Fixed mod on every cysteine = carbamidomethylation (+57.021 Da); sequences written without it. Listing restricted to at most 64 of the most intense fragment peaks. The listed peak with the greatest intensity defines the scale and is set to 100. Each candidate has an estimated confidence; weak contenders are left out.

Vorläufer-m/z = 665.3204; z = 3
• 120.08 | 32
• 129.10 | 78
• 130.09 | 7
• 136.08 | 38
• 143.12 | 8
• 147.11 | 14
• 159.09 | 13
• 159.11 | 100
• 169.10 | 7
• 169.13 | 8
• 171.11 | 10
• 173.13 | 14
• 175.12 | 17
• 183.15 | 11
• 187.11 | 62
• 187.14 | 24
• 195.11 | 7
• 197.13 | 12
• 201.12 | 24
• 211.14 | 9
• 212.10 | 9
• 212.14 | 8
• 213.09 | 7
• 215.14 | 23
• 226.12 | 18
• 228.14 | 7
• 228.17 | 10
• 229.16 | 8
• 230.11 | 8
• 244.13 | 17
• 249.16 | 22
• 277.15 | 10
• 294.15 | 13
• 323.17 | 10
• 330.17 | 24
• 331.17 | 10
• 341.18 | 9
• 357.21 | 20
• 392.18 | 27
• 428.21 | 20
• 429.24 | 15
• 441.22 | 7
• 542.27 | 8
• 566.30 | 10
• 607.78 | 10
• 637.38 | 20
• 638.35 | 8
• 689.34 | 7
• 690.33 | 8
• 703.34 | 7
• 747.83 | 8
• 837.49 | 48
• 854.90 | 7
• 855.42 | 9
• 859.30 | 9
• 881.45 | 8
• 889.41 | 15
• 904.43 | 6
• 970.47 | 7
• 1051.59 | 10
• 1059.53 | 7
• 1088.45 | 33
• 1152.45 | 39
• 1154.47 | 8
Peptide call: SVVTLDVKPWDDETDM(ox)K (0.90)
Mass error: +2.2 ppm
Bonds covered: 6 of 16
Precursor neutral mass: 1992.939 Da
Residues the ladder does not order: S1-V2, T4-L5, D6-K8, P9-D15
Explained peaks:
m/z 129.10: y(1)-H2O
m/z 130.09: y(1)-NH3
m/z 147.11: y(1)
m/z 159.09: imm. W
m/z 159.11: a(2)
m/z 169.10: b(2)-H2O
m/z 187.11: b(2)
m/z 294.15: y(2)
m/z 330.17: int(TLD)
m/z 429.24: int(VTLD)
m/z 747.83: y(12)++
m/z 854.90: y(14)++
m/z 904.43: y(15)++
m/z 1088.45: y(9)-CH4SO
m/z 1152.45: y(9)

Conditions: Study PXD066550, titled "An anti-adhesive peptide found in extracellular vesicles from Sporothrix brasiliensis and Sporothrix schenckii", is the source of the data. The biological source of the sample is Sporothrix sp. The proteins were cleaved with trypsin. Setup: Orbitrap Exploris 480, HCD.